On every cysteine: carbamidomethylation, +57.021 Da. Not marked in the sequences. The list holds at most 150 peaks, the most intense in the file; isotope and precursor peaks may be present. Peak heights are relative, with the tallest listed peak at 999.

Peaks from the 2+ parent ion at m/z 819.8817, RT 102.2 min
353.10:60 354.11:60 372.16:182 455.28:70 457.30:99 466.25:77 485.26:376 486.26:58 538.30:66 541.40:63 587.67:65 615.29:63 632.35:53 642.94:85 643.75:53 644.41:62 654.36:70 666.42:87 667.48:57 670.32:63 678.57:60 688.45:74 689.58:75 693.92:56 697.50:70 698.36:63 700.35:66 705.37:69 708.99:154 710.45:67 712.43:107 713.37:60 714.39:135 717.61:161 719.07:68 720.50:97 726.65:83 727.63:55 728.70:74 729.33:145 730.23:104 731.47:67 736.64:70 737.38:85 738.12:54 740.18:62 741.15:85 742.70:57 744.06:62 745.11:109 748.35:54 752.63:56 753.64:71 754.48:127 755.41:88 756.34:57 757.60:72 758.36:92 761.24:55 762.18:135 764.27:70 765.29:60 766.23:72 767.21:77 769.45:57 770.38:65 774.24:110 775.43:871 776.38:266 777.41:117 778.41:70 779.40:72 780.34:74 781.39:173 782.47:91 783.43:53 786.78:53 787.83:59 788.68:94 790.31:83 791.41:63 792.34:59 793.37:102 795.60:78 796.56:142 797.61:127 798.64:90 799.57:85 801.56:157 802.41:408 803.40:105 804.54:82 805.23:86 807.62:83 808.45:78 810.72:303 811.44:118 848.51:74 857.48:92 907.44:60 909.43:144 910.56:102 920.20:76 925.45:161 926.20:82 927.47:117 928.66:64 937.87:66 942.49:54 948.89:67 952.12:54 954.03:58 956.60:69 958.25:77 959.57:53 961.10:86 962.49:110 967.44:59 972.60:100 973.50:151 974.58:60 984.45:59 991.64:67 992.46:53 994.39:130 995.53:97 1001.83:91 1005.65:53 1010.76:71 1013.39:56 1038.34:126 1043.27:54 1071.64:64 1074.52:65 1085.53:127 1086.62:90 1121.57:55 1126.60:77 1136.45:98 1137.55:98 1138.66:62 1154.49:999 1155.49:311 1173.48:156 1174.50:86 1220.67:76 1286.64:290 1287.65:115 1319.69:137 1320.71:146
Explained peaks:
353.10 → y3
466.25 → y4
712.43 → y6
942.49 → y8
1154.49 → y10
372.16 → b3
485.26 → b4
927.47 → b8
1074.52 → b9
1173.48 → b10
1286.64 → b11
1136.45 → y10-H2O
909.43 → b8-H2O
457.30 → a4
810.72 → precursor-H2O 2+
486.26 → b4 13C
713.37 → y6 13C
910.56 → b8-H2O 13C
928.66 → b8 13C
1155.49 → y10 13C
1174.50 → b10 13C
1287.65 → b11 13C
Proposed sequence: IEEIPDETM[+15.9949]VIGNY [fairly high]
Precursor mass error: -0.4 ppm
Precursor neutral mass: 1637.749 Da
Order taken from the database: I1-E3, P5-D6, E7-T8, G12-Y14

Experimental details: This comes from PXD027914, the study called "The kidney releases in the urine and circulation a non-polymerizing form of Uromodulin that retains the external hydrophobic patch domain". The specimen is from Homo sapiens. Sample details: method: Orbitrap Fusion Lumos, chymotrypsin digest, CID. Cleaved with chymotrypsin. The peptide ions were fragmented by CID. Fragment tolerance: 0.5 m/z.